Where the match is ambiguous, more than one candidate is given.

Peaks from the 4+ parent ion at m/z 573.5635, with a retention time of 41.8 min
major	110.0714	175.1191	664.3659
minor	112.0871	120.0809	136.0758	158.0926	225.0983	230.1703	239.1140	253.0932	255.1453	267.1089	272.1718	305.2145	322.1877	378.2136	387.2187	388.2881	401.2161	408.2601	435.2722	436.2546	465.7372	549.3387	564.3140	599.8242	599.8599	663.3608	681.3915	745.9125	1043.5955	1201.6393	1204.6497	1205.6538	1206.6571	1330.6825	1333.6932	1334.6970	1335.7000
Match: [TMTpro]-MLDHEYTTK[TMTpro]EIFR
Estimated probability: 0.99
Formula: C91[13C]14H165N21[15N]4O29S; Calculated mass: 2290.2277 Da; Precursor mass error: -1.2 ppm; Bond coverage: 10 of 12; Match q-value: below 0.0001; Order taken from the database: T7-K9
Peaks accounted for: 175.1191 = y1, 322.1877 = y2, 435.2722 = y3, 564.3140 = y4, 599.8599 = y7^2, 681.3915 = y8^2, 745.9125 = y9^2, 436.2546 = b1, 549.3387 = b2, 664.3659 = b3, 401.2161 = b4^2, 465.7372 = b5^2, 158.0926 = y1-NH3, 408.2601 = a1, 225.0983 = int DH-CO, 239.1140 = int HE-CO, 253.0932 = int DH, 267.1089 = int HE, 110.0714 = immonium H, 112.0871 = immonium R-NH3, 120.0809 = immonium F, 136.0758 = immonium Y, 305.2145 = intact tag

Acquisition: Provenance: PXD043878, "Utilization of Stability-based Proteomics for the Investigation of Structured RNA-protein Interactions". The biological material was derived from Homo sapiens. Experimental condition: strain: LNCaP; material: nuclear lysate. The protein sample was treated with trypsin for digestion. Instrument: Orbitrap Exploris 480 (fragmentation by HCD).